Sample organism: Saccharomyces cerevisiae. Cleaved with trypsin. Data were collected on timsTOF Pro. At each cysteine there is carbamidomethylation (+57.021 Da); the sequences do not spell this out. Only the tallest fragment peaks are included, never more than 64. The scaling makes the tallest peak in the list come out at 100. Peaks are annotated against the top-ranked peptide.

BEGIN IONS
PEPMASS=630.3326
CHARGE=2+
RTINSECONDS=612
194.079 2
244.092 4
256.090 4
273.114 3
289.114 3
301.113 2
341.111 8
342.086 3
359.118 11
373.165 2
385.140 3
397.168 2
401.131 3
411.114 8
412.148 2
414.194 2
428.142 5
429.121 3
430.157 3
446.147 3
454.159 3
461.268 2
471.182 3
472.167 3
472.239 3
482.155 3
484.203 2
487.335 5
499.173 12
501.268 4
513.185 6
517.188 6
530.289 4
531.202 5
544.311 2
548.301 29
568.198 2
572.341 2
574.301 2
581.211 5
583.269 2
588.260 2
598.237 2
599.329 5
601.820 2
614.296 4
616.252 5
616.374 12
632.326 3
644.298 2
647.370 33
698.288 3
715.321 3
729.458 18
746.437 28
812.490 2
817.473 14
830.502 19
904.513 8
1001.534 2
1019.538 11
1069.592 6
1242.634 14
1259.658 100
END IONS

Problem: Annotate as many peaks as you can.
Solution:
1259.658	precursor
830.502	y7
729.458	y6
616.374	y5
1069.592	y9-H2O
513.185	b5-H2O
531.202	b5
487.335	y4
430.157	b4
644.298	b6
544.311	y9²⁺
301.113	b3
412.148	b4-H2O
812.490	y7-H2O
601.820	y10²⁺

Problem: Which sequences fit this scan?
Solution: GDQETIEALRK (99%)